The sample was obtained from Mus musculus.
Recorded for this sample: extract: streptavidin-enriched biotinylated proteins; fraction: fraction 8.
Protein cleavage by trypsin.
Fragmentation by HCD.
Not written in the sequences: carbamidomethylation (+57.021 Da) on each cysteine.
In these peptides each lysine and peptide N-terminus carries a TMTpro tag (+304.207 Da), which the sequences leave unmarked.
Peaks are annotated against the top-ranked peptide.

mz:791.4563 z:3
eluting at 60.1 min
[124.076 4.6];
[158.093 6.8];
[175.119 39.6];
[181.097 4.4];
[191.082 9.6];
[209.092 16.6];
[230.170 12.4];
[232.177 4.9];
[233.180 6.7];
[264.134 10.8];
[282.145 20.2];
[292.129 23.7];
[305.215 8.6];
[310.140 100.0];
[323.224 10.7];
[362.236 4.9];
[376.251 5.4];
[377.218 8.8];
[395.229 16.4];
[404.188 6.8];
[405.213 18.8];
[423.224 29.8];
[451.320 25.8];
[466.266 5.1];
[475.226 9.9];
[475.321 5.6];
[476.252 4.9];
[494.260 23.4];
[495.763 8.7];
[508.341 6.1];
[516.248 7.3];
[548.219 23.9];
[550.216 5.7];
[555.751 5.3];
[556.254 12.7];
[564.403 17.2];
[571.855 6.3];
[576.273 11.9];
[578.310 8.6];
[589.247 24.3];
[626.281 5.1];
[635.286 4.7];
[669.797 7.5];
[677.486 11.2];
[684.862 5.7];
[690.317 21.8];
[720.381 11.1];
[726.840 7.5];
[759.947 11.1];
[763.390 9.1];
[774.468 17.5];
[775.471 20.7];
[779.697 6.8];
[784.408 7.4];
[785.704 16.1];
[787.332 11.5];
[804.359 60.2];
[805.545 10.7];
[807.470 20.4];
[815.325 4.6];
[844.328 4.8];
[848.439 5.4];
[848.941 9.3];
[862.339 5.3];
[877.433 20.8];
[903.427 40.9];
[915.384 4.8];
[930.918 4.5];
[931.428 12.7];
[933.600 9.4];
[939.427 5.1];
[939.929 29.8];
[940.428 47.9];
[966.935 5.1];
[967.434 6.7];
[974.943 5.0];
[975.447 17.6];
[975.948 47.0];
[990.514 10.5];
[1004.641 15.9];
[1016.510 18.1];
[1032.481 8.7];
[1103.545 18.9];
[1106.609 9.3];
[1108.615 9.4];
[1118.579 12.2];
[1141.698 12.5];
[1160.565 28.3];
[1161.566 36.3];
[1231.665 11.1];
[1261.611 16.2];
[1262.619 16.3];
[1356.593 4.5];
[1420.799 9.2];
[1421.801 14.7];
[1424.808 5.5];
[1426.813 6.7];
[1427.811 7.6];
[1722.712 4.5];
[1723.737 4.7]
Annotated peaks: 305.215 (intact tag), 376.251 (b1), 451.320 (y1), 564.403 (y2), 578.310 (b3), 677.486 (y3), 684.862 (b11++), 720.381 (b12++), 763.390 (b6), 784.408 (b13++), 805.545 (y4), 848.439 (b14++), 848.941 (b14++ M+1), 877.433 (b7), 933.600 (y5), 990.514 (b8), 1004.641 (y6), 1118.579 (b9), 1141.698 (y7), 1231.665 (b10)
Assignment: ASDGGANIQLHAQQLLK
Reliability: 0.90
Modified residues: only the fixed ones | Formula: C91[13C]14H176N26[15N]4O31 | Calculated monoisotopic mass: 2371.3469 Da | Explained intensity: 16% | Backbone bonds with an ion: 13 of 16 | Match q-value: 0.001 | Protein: Serine/threonine-protein kinase SIK3 (Sik3, Q6P4S6) | Residues: 550-566 | Order taken from the database: S2-D3, G4-A6